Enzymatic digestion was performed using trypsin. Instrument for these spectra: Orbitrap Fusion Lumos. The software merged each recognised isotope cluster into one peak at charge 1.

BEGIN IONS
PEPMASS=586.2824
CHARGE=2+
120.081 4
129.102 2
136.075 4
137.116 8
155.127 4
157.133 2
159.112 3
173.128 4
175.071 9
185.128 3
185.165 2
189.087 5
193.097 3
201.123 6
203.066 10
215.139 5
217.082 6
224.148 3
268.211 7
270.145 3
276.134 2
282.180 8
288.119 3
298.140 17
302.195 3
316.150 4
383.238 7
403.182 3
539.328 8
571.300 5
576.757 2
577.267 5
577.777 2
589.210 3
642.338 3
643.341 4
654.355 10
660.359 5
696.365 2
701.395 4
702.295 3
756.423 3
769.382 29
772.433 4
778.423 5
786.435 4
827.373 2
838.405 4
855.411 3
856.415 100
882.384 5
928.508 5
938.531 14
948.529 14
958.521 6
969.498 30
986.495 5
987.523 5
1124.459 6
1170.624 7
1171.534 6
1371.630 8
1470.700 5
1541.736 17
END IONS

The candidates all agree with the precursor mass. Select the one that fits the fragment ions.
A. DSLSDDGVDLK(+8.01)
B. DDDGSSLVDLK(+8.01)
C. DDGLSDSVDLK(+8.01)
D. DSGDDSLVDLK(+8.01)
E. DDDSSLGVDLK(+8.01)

Candidate A.

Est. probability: 99%
Assignments: 137.116 y1-H2O; 155.127 y1; 173.128 internal-SL-CO; 175.071 a2; 201.123 internal-SL; 203.066 b2; 268.211 y2; 298.140 b3-H2O; 316.150 b3; 383.238 y3; 403.182 b4; 539.328 y5; 654.355 y6; 769.382 y7; 838.405 y8-H2O; 856.415 y8; 969.498 y9